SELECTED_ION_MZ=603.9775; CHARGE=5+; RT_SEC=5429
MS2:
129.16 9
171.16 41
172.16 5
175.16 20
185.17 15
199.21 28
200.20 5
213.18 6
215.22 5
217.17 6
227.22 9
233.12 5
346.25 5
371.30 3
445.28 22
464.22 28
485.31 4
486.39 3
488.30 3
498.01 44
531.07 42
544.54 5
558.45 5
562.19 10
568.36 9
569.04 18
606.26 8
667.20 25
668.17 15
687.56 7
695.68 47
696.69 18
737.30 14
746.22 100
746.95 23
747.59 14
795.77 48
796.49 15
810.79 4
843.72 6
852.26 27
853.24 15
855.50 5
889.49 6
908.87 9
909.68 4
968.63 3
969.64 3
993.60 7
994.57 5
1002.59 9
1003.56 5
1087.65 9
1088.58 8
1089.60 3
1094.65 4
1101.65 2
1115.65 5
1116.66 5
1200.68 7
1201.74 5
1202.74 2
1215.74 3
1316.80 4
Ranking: {"VVFLKQLDSGLLLVTGPLVINRVPLRR": 0.99}
Modified residues: none
Molecular formula: C140H243N39O34
Monoisotopic mass: 3014.8485 Da
Error: +0.9 ppm
Intensity explained: 64%
Bond coverage: 14 of 26
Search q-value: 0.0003
From protein: Large ribosomal subunit protein eL6 (Rpl6, P47911)
Protein positions: 170-196
Precursor neutral mass: 3014.851 Da
Marked peaks: 175.16 y1, 796.49 y6, 562.19 y9(2+), 667.20 y11(2+), 695.68 y12(2+), 746.22 y13(2+), 498.01 y13(3+), 795.77 y14(2+), 531.07 y14(3+), 852.26 y15(2+), 568.36 y15(3+), 908.87 y16(2+), 606.26 y16(3+), 993.60 y18(2+), 1094.65 y20(2+), 199.21 b2, 346.25 b3, 1087.65 b10, 544.54 b10(2+), 1200.68 b11, 1101.65 b21-18(2+), 171.16 a2, 1002.59 a9, 737.30 y13-18(2+) or y13-17(2+), 1088.58 b10 13C, 1201.74 b11 13C

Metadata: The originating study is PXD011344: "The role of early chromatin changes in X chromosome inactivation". Taxon: Mus musculus. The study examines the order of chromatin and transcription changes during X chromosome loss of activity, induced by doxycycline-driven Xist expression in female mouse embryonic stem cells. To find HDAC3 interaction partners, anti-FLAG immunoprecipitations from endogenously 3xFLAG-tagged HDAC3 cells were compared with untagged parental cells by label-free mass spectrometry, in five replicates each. The sample: strain: TX1072 female embryonic stem cell line or derived clone; material: embryonic stem cell nuclear extract; extract: anti-FLAG immunoprecipitation, on-bead digest. The enzyme used for digestion was trypsin. Instrument: Orbitrap Fusion, HCD. Low-resolution MS/MS; allow 0.5 m/z on fragment masses.